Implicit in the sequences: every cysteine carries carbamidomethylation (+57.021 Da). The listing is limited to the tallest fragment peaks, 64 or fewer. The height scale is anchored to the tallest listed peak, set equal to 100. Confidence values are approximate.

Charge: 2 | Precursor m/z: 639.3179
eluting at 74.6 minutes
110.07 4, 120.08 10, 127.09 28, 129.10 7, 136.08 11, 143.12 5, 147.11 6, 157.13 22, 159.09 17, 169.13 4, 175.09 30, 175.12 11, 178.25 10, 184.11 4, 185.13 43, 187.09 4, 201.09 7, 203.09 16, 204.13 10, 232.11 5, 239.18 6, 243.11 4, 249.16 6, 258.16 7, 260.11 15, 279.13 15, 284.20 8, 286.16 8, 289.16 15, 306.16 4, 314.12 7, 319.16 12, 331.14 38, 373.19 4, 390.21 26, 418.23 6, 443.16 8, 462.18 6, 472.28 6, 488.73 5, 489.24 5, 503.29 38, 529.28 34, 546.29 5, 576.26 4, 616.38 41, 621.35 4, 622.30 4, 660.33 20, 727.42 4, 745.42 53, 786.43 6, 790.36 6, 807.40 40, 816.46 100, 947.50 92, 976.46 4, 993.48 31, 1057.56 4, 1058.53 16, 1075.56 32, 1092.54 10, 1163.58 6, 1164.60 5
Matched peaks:
m/z 816.46: y8
m/z 947.50: y9
m/z 745.42: y7
m/z 616.38: y6
m/z 503.29: y5
m/z 331.14: b3
m/z 529.28: y10-H2O²⁺
m/z 1075.56: y10
m/z 175.09: a2
m/z 390.21: y4
m/z 1058.53: y10-NH3
m/z 203.09: b2
m/z 289.16: y3
m/z 260.11: int. MQ
m/z 175.12: y1
m/z 201.09: int. AE
m/z 314.12: b3-NH3
m/z 462.18: b4
m/z 232.11: int. MQ-CO
m/z 727.42: y7-H2O
m/z 373.19: y4-NH3
Peptide candidates:
1) AMQMAEILTGGR 0.90
Mods: none; Intensity explained: 58%; Neutral mass: 1276.621 Da; Residues the ladder does not order: A1-M2
Likely interfering peptide: IAVWFNQVDGK [z=2] - y1 147.11, b2 185.13, y2 204.13, b3 284.20, y3 319.16, y4 418.23, y5 546.29, y6 660.33, y7 807.40, y8 993.48, y9 1092.54, y10 1163.58

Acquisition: Species of origin: Moorella thermoacetica ATCC 39073. Conditions of this sample: strain: ATCC 39073. Cleavage enzyme: trypsin. Measured on Orbitrap Fusion Lumos (HCD).